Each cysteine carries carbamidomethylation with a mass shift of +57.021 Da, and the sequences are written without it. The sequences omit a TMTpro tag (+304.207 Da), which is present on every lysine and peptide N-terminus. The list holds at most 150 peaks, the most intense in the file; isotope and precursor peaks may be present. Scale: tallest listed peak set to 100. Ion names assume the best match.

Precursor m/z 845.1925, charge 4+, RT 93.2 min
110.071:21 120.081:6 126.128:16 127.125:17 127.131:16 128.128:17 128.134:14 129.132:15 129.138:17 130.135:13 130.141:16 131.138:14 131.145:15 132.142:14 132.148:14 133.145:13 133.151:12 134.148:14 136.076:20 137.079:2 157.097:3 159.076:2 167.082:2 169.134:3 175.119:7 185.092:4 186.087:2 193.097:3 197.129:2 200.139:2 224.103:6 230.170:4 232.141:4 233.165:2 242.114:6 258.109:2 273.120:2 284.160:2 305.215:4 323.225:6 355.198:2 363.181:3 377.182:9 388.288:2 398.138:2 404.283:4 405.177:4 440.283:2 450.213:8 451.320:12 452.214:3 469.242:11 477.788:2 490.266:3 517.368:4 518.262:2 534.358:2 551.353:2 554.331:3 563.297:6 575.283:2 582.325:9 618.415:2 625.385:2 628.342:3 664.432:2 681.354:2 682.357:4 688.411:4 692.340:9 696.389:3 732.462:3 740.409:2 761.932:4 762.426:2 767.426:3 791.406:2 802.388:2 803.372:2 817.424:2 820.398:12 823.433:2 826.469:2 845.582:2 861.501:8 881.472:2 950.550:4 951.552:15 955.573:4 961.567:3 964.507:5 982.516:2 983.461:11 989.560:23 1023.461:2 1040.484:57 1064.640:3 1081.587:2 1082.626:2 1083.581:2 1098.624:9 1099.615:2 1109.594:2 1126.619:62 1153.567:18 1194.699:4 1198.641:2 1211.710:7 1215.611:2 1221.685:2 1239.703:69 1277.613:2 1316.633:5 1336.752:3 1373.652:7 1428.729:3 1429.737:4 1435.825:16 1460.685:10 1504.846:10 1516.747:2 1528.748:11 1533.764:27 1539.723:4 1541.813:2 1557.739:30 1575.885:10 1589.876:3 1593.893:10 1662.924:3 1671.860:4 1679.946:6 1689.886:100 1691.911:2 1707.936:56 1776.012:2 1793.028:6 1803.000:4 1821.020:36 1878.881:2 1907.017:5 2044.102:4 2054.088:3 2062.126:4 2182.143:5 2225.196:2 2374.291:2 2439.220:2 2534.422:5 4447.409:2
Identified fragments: 110.071 imm(H) | 126.128 tag reporter | 127.125 tag reporter | 127.131 tag reporter | 128.128 tag reporter | 128.134 tag reporter | 129.132 tag reporter | 129.138 tag reporter | 130.135 tag reporter | 130.141 tag reporter | 131.138 tag reporter | 131.145 tag reporter | 132.142 tag reporter | 132.148 tag reporter | 133.145 tag reporter | 133.151 tag reporter | 134.148 tag reporter | 136.076 imm(Y) | 137.079 imm(Y) 13C | 157.097 internal PS-CO | 159.076 internal SA | 167.082 internal PS-H2O | 169.134 internal PV-CO | 175.119 y1 | 185.092 internal PS | 186.087 internal AN | 197.129 internal PV | 224.103 internal PSG-H2O | 232.141 y2 | 242.114 internal PSG | 258.109 internal EQ | 273.120 internal SAN | 284.160 internal PVS | 305.215 intact tag | 355.198 internal PVSA | 363.181 y3 | 404.283 b1 | 405.177 internal PSGY | 450.213 y4 | 469.242 internal PVSAN | 517.368 b2 | 518.262 internal PSGYL | 563.297 y5 | 575.283 internal PSGYLG | 582.325 internal PVSANL | 618.415 b3 | 692.340 y6 | 732.462 b4 | 761.932 b11^2 | 802.388 y7-H2O | 803.372 y7-NH3 | 820.398 y7 | 861.501 b5 | 961.567 a6 | 983.461 y8 | 989.560 b6 | 1023.461 y9-NH3 | 1040.484 y9 | 1098.624 a7 | 1109.594 b7-NH3 | 1126.619 b7 | 1153.567 y10 | 1211.710 a8 | 1221.685 b8-H2O | 1239.703 b8 | 1316.633 y11 | 1336.752 b9 | 1373.652 y12 | 1435.825 b10 | 1460.685 y13 | 1504.846 b11-H2O | 1539.723 y14-H2O | 1557.739 y14 | 1575.885 b12-H2O | 1593.893 b12 | 1679.946 a13 | 1707.936 b13 | 1793.028 a14 | 1803.000 b14-H2O | 1821.020 b14 | 2044.102 b17-H2O | 2062.126 b17 | 2225.196 b18
Best hit: VLTNEQHIPVSANLPSGYLGYQELSMGR
ID confidence: confident
Modifications: only the fixed ones
Elemental formula: C143[13C]7H238N38[15N]2O46S
Calculated mass: 3376.7410 Da
Mass error: -0.0 ppm
Source protein: Dedicator of cytokinesis 9 (Dock9, F1LSM8)
Position in protein: 765-792
Species: Rattus norvegicus
Precursor neutral mass: 3376.741 Da

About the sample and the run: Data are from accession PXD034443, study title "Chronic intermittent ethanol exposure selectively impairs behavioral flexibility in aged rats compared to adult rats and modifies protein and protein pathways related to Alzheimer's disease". The sample was obtained from Rattus norvegicus. Sample conditions: material: hippocampus; time: young adult (8 weeks old at start); tmt mix: ethanol gavage and water gavage rats; fraction: 5. The digestion used trypsin. Mass spectrometer: Q Exactive HF.